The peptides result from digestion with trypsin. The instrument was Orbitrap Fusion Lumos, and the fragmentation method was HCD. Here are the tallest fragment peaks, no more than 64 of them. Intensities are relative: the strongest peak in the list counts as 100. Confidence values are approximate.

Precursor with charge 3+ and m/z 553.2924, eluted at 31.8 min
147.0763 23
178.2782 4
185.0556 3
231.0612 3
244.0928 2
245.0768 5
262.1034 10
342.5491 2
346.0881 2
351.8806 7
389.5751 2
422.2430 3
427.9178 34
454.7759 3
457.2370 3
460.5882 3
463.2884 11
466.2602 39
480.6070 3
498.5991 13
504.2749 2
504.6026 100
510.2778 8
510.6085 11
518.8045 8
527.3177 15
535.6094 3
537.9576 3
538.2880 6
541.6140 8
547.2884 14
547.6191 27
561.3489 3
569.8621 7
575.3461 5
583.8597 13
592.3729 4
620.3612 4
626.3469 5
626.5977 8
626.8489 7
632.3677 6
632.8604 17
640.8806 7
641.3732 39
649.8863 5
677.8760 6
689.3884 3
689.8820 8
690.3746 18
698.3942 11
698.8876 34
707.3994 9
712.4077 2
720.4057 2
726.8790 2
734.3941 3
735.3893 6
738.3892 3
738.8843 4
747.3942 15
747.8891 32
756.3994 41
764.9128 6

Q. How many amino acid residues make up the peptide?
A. Its length is 13 residues.

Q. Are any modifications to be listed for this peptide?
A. No modification to report.

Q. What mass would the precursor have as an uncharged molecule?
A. 1656.855 Da, where the mass equals 3 times (m/z − 1.00728).

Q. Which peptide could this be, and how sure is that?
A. RRRTLLEQLDDDQ
P(correct): 99%

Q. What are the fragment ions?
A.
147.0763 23 y1
178.2782 4 unknown
185.0556 3 unknown
231.0612 3 internal-DD
244.0928 2 y2-H2O
245.0768 5 y2-NH3
262.1034 10 y2
342.5491 2 unknown
346.0881 2 internal-DDD
351.8806 7 unknown
389.5751 2 unknown
422.2430 3 unknown
427.9178 34 unknown
454.7759 3 b7-NH3^2+
457.2370 3 unknown
460.5882 3 unknown
463.2884 11 b7^2+
466.2602 39 unknown
480.6070 3 unknown
498.5991 13 unknown
504.2749 2 unknown
504.6026 100 unknown
510.2778 8 unknown
510.6085 11 unknown
518.8045 8 b8-NH3^2+
527.3177 15 b8^2+
535.6094 3 unknown
537.9576 3 unknown
538.2880 6 unknown
541.6140 8 unknown
547.2884 14 p-H2O^3+
547.6191 27 p-NH3^3+
561.3489 3 unknown
569.8621 7 unknown
575.3461 5 b9-NH3^2+
583.8597 13 b9^2+
592.3729 4 unknown
620.3612 4 unknown
626.3469 5 unknown
626.5977 8 unknown
626.8489 7 unknown
632.3677 6 b10-H2O^2+
632.8604 17 b10-NH3^2+
640.8806 7 unknown
641.3732 39 b10^2+
649.8863 5 unknown
677.8760 6 unknown
689.3884 3 unknown
689.8820 8 b11-H2O^2+
690.3746 18 b11-NH3^2+
698.3942 11 unknown
698.8876 34 b11^2+
707.3994 9 unknown
712.4077 2 unknown
720.4057 2 unknown
726.8790 2 unknown
734.3941 3 unknown
735.3893 6 unknown
738.3892 3 unknown
738.8843 4 unknown
747.3942 15 b12-H2O^2+
747.8891 32 b12-NH3^2+
756.3994 41 b12^2+
764.9128 6 unknown

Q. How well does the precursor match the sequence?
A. The theoretical value, m/z 553.2921, yields a relative error of +0.6 ppm.

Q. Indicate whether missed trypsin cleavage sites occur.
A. Yes: after R1, R2 and R3 (3 in all).